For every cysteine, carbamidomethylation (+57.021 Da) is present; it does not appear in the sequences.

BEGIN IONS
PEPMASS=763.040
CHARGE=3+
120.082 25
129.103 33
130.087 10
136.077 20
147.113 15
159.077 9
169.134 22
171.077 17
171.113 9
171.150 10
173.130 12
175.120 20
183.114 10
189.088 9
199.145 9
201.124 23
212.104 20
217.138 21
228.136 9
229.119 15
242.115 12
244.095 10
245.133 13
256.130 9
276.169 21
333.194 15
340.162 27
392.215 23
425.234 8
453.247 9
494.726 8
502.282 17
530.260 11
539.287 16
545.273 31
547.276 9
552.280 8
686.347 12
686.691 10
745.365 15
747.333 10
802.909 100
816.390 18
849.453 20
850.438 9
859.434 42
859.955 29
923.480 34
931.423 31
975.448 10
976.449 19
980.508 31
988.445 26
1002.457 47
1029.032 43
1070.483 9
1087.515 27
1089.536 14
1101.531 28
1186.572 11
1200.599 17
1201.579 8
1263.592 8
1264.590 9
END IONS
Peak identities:
y9	1002.46
y1-H2O	129.10
y8	931.42
y10	1101.53
b9	1087.52
b8	988.45
imm F	120.08
y4	392.22
a2	217.14
imm Y	136.08
y7	816.39
y11	1200.60
y5	539.29
y1	147.11
b6	745.37
b2	245.13
b10	1186.57
y1-NH3	130.09
b9-NH3	1070.48
b8 2+	494.73
Hits:
- LMENEKNEVVVADNYFTGSK	almost certain, 99%
Modifications: none; Theoretical neutral mass: 2286.0838 Da; Cleavages seen: 11 of 19; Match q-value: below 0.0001; Measured neutral mass: 2286.098 Da; Residues whose order the peaks leave open: L1-M2, E3-K6, N7-E8, N14-Y15, T17-S19

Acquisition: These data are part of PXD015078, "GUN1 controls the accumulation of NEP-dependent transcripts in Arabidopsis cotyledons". The specimen is from Arabidopsis thaliana. The sample: strain: Col-0; genotype: wild type; material: seedlings (cotyledons); treatment: none (no lincomycin); time: 6 days after sowing; extract: soluble protein fraction. The digest was prepared with trypsin. Instrument = Q Exactive.